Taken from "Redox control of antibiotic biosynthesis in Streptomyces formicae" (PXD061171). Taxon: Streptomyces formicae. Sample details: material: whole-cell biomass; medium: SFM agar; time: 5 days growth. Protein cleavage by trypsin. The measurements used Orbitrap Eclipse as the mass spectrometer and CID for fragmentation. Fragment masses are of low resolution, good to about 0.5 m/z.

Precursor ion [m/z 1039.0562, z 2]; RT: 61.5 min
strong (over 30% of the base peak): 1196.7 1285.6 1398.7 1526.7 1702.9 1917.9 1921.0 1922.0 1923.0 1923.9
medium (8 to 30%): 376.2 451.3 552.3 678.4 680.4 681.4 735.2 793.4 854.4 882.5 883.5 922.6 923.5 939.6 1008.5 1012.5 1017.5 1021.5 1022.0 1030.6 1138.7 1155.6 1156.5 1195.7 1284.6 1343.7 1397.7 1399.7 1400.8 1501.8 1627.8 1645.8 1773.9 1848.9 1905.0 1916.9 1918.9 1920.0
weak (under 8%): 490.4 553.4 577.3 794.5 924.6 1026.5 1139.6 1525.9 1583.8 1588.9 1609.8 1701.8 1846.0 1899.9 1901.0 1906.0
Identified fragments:
451.3	y1+ +K[+304.2071]
552.3	y2+ +T
680.4	y3+ +Q
793.4	y4+ +L
922.6	y5+ +E
1138.7	y7+ +SE
1195.7	y8+ +G
1399.7	y10+ +GF
1701.8	y14+
376.2	b1+ +[+304.2071]-A
490.4	b3+ +GG
577.3	b4+ +S
678.4	b5+ +T
882.5	b7+ +GF
939.6	b8+ +G
1026.5	b9+ +S
1155.6	b10+ +E
1284.6	b11+ +E
1397.7	b12+ +L
1525.9	b13+ +Q
1627.8	y13-NH3+
1008.5	b9-H2O+
1609.8	b14-NH3+
854.4	a7+
553.4	y2+ 13C
681.4	y3+ 13C
1139.6	y7+ 13C
Peptide: [+304.2071]-AGGSTGFGSEELQTK[+304.2071]
Match confidence: 99%
Elemental formula: C77[13C]14H147N19[15N]4O31 | Monoisotopic mass: 2076.0984 Da | Bonds covered: 12 of 14 | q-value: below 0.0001 | Species: Streptomyces formicae | Observed mass: 2076.098 Da | Order not shown by the fragments: G6-F7